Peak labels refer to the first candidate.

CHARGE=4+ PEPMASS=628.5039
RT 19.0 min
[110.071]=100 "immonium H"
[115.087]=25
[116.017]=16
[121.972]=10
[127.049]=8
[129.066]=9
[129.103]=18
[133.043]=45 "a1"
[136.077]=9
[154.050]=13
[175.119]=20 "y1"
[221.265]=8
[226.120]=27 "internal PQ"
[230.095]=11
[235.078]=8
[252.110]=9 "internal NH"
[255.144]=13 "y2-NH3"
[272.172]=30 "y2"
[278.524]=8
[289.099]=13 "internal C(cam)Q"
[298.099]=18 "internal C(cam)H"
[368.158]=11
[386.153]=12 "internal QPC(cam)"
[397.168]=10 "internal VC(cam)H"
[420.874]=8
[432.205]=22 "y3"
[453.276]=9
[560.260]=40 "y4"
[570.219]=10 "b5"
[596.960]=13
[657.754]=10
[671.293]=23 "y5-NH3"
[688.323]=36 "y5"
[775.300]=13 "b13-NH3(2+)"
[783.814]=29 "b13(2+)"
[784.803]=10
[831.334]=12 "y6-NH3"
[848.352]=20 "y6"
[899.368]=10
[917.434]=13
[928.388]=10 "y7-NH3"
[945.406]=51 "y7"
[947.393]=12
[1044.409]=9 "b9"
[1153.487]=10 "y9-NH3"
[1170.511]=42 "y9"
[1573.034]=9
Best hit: C(cam)GNHTC(cam)SQVC(cam)HPQPC(cam)QQC(cam)PR (confidence 99%)
Modifications: carbamidomethylation on C1, carbamidomethylation on C6, carbamidomethylation on C10, carbamidomethylation on C15 and carbamidomethylation on C18
Formula: C96H151N37O33S5
Error: -0.5 ppm
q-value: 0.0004
Protein match: Transcriptional repressor NF-X1 (NFX1, Q12986)
Location: 567-586
Precursor neutral mass: 2509.986 Da

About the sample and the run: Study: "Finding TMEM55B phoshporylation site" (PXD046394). The sample analysed here came from Homo sapiens. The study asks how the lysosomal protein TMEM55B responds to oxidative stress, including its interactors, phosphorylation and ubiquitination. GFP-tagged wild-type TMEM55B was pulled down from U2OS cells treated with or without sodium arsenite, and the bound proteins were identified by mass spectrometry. Conditions of this sample: strain: U2OS; material: cells; genotype: TMEM55B wild type-GFP expression (adenovirus); treatment: sodium arsenite; dose: 300 µM; time: 2 h; extract: GFP pull-down, gel band, chymotrypsin digest. Instrument: Orbitrap Fusion Lumos (fragmentation by HCD).